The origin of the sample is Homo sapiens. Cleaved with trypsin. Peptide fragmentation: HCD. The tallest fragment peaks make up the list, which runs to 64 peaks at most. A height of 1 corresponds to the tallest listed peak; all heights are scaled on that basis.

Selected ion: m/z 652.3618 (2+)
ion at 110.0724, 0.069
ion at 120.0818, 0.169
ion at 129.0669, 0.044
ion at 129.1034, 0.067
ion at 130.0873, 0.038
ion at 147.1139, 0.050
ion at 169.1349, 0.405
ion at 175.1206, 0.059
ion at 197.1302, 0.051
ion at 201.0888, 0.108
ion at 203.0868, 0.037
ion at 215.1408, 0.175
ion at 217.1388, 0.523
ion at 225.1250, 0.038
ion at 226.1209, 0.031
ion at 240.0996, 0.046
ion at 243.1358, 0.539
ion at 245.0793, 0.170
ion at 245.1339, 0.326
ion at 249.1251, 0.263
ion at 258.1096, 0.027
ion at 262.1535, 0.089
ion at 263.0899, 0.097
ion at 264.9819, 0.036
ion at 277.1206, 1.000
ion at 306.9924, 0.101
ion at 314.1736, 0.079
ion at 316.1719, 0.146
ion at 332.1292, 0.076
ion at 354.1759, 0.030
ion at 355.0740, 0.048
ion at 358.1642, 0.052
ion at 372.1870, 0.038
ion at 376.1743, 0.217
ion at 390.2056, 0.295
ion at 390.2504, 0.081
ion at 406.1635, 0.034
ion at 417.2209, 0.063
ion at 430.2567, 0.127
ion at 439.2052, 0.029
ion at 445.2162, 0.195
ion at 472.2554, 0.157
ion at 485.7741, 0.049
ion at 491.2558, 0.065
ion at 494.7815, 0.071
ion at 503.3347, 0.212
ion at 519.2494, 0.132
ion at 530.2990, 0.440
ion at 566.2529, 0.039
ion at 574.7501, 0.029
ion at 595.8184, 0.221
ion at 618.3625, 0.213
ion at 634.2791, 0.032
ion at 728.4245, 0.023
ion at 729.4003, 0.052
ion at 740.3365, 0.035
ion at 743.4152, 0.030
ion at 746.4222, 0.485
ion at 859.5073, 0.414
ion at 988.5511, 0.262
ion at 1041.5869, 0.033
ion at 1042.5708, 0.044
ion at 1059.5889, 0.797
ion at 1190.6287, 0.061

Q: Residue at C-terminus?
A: R = arginine.

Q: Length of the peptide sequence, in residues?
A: 11 residues long.

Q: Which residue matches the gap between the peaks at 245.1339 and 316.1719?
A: A gap of 71.0380 fits alanine (A), residue mass 71.0371.

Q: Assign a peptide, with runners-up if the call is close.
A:
1. LMAEIQDLKSR (prob. 99%)

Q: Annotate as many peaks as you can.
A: y1 (175.12) | internal AE (201.09) | internal MA (203.09) | internal EI-CO (215.14) | a2 (217.14) | internal EI-H2O (225.13) | internal EI (243.14) | b2 (245.13) | y2 (262.15) | internal AEI (314.17) | b3 (316.17) | internal MAE (332.13) | y3 (390.25) | a4 (417.22) | y7(2+) (430.26) | b4 (445.22) | y8-H2O(2+) (485.77) | y8(2+) (494.78) | y4 (503.33) | y9(2+) (530.30) | y10(2+) (595.82) | y5 (618.36) | y6-NH3 (729.40) | y6 (746.42) | y7 (859.51) | y8 (988.55) | y9-H2O (1041.59) | b9 (1042.57) | y9 (1059.59) | y10 (1190.63)

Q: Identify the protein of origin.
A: THO complex subunit 5 (THOC5, Q13769), residues 65 to 75.

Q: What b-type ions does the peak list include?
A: b2, b3, b4 and b9.